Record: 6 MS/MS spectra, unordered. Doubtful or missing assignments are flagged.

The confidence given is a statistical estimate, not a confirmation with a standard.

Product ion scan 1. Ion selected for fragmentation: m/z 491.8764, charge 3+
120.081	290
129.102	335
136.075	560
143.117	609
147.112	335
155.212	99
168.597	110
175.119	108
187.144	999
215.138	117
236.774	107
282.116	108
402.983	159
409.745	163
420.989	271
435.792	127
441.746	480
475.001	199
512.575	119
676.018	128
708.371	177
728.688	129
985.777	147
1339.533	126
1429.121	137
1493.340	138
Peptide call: not identified

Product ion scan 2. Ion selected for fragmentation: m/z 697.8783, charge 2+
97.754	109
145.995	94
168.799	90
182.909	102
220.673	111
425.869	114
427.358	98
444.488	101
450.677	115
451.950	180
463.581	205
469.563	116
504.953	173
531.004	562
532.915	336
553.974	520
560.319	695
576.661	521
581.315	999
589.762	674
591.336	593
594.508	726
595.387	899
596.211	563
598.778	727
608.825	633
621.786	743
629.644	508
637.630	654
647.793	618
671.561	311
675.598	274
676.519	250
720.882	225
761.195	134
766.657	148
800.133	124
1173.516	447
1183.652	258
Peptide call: unknown

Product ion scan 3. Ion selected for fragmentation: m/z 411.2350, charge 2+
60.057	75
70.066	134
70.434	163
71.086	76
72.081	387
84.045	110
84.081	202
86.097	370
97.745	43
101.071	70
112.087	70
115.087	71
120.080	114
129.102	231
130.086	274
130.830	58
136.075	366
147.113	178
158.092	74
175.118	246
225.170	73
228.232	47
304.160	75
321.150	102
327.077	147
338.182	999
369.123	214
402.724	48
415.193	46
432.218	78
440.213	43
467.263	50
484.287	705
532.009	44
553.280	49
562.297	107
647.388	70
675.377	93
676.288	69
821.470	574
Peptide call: unassigned

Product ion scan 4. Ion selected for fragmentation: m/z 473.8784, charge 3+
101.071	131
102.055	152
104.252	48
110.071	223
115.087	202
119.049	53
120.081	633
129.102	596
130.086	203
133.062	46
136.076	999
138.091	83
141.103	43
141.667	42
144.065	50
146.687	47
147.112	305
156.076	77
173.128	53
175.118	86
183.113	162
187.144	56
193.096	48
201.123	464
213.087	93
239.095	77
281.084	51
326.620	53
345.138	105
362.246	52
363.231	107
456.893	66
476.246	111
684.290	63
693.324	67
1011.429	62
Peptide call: TVGDAYYQEM(+15.99)AR
Chance of being right: 0.30
Peak labels:
175.118,y(1)
201.123,b(2)
183.113,b(2)-H2O
173.128,a(2)
101.071,Q immonium
102.055,E immonium
136.076,Y immonium

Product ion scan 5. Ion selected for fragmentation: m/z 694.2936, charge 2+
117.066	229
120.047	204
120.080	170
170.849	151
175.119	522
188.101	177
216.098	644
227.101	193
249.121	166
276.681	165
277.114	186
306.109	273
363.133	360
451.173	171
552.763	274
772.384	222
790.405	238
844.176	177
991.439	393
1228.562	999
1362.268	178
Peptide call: unassigned

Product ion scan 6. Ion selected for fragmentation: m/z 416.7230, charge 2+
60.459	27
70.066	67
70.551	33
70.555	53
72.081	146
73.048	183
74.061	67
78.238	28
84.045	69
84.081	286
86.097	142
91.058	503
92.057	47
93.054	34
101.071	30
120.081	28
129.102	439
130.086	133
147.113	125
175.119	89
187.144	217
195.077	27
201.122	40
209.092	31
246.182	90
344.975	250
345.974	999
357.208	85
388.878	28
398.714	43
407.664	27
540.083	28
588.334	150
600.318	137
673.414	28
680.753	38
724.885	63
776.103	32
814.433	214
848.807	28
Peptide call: no peptide assigned

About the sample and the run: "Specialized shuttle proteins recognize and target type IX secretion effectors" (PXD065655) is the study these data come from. Source species: Flavobacterium johnsoniae. Enzyme used for proteolysis: trypsin. Mass spectrometer: Q Exactive Plus. These are deconvoluted peaks, so an ion of higher charge, the precursor included, can appear at its 1+ m/z.